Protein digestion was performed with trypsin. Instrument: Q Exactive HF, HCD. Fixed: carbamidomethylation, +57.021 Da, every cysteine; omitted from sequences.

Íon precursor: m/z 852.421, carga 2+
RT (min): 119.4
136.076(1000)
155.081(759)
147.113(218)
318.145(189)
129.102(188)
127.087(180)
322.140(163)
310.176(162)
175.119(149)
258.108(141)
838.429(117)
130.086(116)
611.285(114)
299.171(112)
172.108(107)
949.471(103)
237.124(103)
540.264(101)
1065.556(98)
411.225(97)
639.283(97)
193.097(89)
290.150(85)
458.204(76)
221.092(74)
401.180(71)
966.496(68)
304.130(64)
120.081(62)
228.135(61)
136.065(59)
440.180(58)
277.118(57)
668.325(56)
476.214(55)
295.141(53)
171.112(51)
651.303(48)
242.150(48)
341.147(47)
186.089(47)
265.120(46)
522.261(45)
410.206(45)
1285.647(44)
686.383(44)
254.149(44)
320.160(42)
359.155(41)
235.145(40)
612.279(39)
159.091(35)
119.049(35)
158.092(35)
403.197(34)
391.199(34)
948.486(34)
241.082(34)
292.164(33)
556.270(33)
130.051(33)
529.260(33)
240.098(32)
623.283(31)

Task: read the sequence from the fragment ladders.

Neutral precursor mass: 1702.827 Da, from m/z 852.421 at charge 2+.

y series, reading in from the C-terminus, initial value water plus a proton (19.018):
y1 147.113: +128.095 = K
y2 310.176: +163.063 = Y
y3 411.225: +101.049 = T
y4 540.264: +129.039 = E
y5 668.325: +128.061 = Q
y7 838.429: +170.104 = a gap that could be A + V, or G + L/I
y8 966.496: +128.067 = Q
y9 1065.556: +99.060 = V
y11 1285.647: +220.091 = a gap that could be G + Y
Mass difference, last y ion to MH+: 418.19 = an unread stretch

b-ion series, N-terminus onward, starting at 1.007 (a proton):
b2 155.081: +154.074 = a gap that could be G + P
b3 318.145: +163.064 = Y
b5 476.214: +158.069 = a gap that could be A + S, or G + T
b6 639.283: +163.069 = Y

The complement of y 1285.647 lies 101.05 from b 318.145: T
The complement of y 1285.647 lies 57.02 from b 476.214: G

What the steps support is <154.074>YTGYVQ<170.104>QETYK; they leave the rest open.

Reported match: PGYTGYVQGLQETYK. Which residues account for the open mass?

Gap 154.074 -> PG (154.074)
Gap 170.104 -> GL (170.106)
The peptide's calculated mass is 1702.820 Da.

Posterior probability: 99%
Assigned peaks: y_1 (147.113), y_2 (310.176), y_3 (411.225), y_4 (540.264), y_5 (668.325), y_7 (838.429), y_8 (966.496), y_9 (1065.556), y_11 (1285.647), b_2 (155.081), b_3 (318.145), b_5 (476.214), b_6 (639.283), y_1-H2O (129.102), y_1-NH3 (130.086), y_2-H2O (292.164), y_4-H2O (522.261), y_5-NH3 (651.303), y_8-H2O (948.486), y_8-NH3 (949.471), b_4-H2O (401.180), b_5-H2O (458.204), a_2 (127.087), a_3 (290.150), a_6 (611.285), int. QG-CO (158.092), int. GL (171.112), int. QG (186.089), int. GY-CO (193.097), int. GY (221.092), int. VQ (228.135), int. YT-CO (237.124), int. QE-H2O (240.098), int. LQ (242.150), int. QE (258.108), int. YT (265.120), int. QGL (299.171), int. GYT-H2O (304.130), int. GYV (320.160), int. GYT (322.140), int. QET-H2O (341.147), int. QET (359.155), int. YVQ (391.199), Imm-Y (136.076)